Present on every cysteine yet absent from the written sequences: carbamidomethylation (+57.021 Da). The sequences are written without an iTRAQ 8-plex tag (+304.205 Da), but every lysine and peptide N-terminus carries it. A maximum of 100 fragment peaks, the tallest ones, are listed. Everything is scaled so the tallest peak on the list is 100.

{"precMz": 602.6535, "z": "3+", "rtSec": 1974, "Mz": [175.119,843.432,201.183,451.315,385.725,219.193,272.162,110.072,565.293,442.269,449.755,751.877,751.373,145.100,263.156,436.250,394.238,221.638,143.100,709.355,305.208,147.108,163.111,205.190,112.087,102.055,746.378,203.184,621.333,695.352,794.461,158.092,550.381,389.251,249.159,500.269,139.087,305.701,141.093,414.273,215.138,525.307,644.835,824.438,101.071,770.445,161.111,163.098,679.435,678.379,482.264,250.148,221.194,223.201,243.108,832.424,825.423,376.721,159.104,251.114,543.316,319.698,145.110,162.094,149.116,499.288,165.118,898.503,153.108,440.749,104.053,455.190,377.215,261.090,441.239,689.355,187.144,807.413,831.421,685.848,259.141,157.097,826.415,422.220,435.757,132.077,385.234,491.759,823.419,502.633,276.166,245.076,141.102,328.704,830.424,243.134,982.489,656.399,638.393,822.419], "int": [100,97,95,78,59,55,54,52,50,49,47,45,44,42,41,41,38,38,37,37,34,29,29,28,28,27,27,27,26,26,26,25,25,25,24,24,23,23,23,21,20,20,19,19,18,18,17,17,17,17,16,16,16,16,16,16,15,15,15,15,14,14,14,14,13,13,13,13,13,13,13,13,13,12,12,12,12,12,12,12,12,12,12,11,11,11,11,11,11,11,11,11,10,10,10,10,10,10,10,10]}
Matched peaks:
175.119 y1
843.432 y8
565.293 b2
436.250 b1
709.355 b10²⁺
112.087 Imm-R-NH3
102.055 Imm-E
746.378 y7
621.333 y11²⁺
158.092 y1-NH3
389.251 y3
500.269 y9²⁺
644.835 b9²⁺
678.379 b3
482.264 b5²⁺
825.423 y8-H2O
104.053 Imm-M
455.190 int PGGNE
689.355 y6
807.413 b4
685.848 y12²⁺
259.141 y2-NH3
422.220 y8²⁺
491.759 y9-NH3²⁺
276.166 y2
Best match: MELERPGGNEITR
Estimated probability: 99%
Molecular formula: C68[13C]7H128N23[15N]O25S | Monoisotopic mass: 1804.9408 Da | Cleavages seen: 11 of 12 | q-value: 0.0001 | From protein: Fibrinogen alpha chain (FGA, P02671) | Taxon: Homo sapiens | Observed mass: 1804.939 Da | Stretches of unproven order: G8-N9

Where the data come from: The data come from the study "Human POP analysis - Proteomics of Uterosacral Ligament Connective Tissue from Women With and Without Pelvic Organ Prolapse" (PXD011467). Sample source (organism): Homo sapiens. Experimental condition: material: uterosacral ligament connective tissue. The protein sample was treated with trypsin for digestion. MS instrument: Q Exactive.